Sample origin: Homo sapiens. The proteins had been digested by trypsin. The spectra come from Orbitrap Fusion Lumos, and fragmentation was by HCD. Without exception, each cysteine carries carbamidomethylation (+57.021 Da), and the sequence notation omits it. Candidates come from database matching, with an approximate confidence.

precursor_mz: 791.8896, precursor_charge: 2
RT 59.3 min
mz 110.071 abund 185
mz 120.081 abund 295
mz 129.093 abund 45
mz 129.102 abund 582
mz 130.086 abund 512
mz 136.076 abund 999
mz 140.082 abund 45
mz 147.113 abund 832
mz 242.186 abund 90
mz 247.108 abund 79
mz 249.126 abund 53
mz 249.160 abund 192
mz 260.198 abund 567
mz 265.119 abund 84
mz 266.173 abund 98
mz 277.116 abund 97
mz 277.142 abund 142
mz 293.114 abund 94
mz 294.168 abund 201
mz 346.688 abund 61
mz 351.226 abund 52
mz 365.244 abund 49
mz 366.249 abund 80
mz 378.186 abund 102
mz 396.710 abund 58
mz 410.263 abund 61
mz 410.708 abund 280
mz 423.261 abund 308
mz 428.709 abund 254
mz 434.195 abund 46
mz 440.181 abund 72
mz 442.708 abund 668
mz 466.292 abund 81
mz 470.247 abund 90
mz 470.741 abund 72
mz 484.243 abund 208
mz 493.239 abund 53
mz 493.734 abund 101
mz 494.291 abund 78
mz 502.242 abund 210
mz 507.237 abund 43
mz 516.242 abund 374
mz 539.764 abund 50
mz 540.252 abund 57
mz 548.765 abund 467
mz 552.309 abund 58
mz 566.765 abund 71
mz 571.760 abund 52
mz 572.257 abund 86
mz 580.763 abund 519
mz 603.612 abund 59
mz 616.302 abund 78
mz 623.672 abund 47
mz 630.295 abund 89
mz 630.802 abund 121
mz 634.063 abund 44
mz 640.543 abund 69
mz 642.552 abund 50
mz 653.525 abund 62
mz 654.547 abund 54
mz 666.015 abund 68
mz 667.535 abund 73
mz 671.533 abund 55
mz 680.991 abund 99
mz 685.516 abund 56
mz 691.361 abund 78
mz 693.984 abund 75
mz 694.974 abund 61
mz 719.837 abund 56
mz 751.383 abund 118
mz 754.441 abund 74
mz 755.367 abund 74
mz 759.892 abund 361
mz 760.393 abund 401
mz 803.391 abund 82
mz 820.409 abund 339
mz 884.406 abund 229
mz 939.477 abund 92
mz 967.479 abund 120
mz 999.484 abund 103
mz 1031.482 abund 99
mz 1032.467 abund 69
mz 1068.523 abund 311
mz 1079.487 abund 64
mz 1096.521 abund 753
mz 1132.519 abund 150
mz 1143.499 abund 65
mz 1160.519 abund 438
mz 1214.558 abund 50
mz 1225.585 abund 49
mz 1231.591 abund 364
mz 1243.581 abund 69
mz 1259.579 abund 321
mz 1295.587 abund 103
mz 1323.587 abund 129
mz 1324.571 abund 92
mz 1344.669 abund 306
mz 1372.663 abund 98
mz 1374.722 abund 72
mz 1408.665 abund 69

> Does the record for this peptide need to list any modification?
Yep: oxidation on M5.

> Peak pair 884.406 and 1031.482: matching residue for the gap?
The peaks are 147.076 apart, matching phenylalanine (F) with residue mass 147.068.

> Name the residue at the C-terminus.
It is lysine (K).

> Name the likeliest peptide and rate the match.
HRVTM(ox)NEFEYLK
Estimated probability: 99%
Could also be: n/a

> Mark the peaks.
m/z 147.113: y1
m/z 260.198: y2
m/z 423.261: y3
m/z 552.309: y4
m/z 294.168: b2
m/z 755.367: b6
m/z 378.186: b6^2
m/z 884.406: b7
m/z 442.708: b7^2
m/z 1031.482: b8
m/z 516.242: b8^2
m/z 1160.519: b9
m/z 580.763: b9^2
m/z 1323.587: b10
m/z 129.102: y1-18
m/z 130.086: y1-17
m/z 242.186: y2-18
m/z 277.142: b2-17
m/z 691.361: b6-64
m/z 820.409: b7-64
m/z 434.195: b7-17^2
m/z 967.479: b8-64
m/z 507.237: b8-18^2
m/z 1096.521: b9-64
m/z 1143.499: b9-17
m/z 571.760: b9-18^2
m/z 1259.579: b10-64
m/z 1372.663: b11-64
m/z 266.173: a2
m/z 365.244: a3
m/z 1132.519: a9
m/z 1295.587: a10
m/z 759.892: p-64^2
m/z 265.119: internal EY-28
m/z 293.114: internal EY
m/z 440.181: internal FEY
m/z 110.071: imm(H)
m/z 120.081: imm(F)
m/z 136.076: imm(Y)
m/z 760.393: p-64^2+i

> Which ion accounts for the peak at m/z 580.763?
The m/z 580.763 peak is b9^2, meaning the first 9 residues (HRVTMNEFE), charge 2+.